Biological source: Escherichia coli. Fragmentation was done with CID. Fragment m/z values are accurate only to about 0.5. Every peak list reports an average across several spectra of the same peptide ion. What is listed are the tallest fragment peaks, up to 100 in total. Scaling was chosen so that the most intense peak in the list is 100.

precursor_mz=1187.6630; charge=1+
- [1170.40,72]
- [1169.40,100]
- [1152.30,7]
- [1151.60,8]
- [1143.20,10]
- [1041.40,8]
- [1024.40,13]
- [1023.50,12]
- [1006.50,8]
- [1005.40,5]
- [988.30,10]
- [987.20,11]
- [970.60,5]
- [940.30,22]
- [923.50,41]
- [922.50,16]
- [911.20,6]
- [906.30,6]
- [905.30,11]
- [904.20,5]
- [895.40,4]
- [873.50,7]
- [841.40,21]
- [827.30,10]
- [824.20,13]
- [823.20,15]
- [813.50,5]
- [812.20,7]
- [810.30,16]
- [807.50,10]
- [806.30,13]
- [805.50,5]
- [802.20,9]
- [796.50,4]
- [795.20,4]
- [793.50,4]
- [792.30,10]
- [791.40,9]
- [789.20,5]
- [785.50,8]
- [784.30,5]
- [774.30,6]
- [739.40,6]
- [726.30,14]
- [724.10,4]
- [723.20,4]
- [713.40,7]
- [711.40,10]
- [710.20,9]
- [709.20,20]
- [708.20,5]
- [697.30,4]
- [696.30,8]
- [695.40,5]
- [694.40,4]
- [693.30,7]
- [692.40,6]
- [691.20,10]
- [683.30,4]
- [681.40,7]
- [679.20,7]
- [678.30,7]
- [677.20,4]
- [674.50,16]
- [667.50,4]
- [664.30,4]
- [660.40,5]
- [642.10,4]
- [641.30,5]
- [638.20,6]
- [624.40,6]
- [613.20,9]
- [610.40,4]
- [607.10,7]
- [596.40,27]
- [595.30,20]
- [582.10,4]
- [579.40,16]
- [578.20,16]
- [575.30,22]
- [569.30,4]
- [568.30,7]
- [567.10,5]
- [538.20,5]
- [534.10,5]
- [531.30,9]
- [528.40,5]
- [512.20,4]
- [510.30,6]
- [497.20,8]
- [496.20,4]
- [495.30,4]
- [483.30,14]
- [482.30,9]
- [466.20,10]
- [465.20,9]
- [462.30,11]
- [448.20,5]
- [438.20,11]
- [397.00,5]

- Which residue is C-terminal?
  Lysine, K.

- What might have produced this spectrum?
  LSNAQVIDVTK
Assignment confidence: very strong, 99%

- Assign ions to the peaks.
  462.30: y4, 575.30: y5, 595.30: b6-H2O, 613.20: b6, 674.50: y6, 726.30: b7, 841.40: b8, 922.50: b9-H2O, 923.50: b9-NH3, 940.30: b9, 1023.50: b10-H2O, 1169.40: parent-H2O